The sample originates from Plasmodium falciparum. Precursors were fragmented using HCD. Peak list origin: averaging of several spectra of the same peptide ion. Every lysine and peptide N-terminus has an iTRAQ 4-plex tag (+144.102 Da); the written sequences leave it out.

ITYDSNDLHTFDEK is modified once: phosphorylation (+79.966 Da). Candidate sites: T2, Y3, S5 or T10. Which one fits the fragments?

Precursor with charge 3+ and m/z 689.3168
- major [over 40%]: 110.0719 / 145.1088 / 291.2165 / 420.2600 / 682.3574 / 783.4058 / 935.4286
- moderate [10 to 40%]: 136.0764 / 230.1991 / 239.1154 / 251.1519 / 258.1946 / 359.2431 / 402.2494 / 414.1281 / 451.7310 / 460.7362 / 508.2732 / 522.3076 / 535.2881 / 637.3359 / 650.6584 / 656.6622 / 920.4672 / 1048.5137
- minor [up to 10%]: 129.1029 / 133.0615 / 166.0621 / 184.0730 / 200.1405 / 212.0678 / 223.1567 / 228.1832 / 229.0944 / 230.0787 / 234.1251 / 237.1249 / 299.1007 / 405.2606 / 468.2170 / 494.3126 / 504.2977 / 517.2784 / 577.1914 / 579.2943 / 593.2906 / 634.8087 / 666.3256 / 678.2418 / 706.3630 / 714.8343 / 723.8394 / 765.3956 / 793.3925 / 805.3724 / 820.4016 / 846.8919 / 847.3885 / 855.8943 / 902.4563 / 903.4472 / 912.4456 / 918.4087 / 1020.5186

S5 accounts for b3+ at 522.3076 and b4+ at 637.3359, which Y3 cannot do. Putting the modification on S5 matches b2+ at 359.2431, b3+ at 522.3076 and b4+ at 637.3359; putting it on T2 does not. The observation of y6++ at 460.7362, y5+ at 783.4058 and y6+ at 920.4672 is consistent with S5 and inconsistent with T10. Modified at S5: ITYDS(ph)NDLHTFDEK.

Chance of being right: 99%
Fragment matches: 110.07 = imm(H) | 136.08 = imm(Y) | 145.11 = intact tag | 223.16 = int. LH-CO | 230.08 = int. ND | 230.20 = a1+ | 239.12 = int. HT | 251.15 = int. LH | 258.19 = b1+ | 291.22 = y1+ | 359.24 = b2+ | 402.25 = y2-H2O+ | 420.26 = y2+ | 451.73 = y6-H2O++ | 460.74 = y6++ | 494.31 = a3+ | 504.30 = b3-H2O+ | 508.27 = y7-H2O++ | 517.28 = y7++ | 522.31 = b3+ | 535.29 = y3+ | 593.29 = b9-H3PO4++ | 637.34 = b4+ | 656.66 = parent-H3PO4+++ | 666.33 = y10-H3PO4++ | 682.36 = y4+ | 706.36 = b5-H3PO4+ | 723.84 = y11-H3PO4++ | 765.40 = y5-H2O+ | 783.41 = y5+ | 805.37 = y12-H3PO4++ | 820.40 = b6-H3PO4+ | 855.89 = y13-H3PO4++ | 902.46 = y6-H2O+ | 903.45 = y6-H2O+ 13C | 920.47 = y6+ | 935.43 = b7-H3PO4+ | 1048.51 = b8-H3PO4+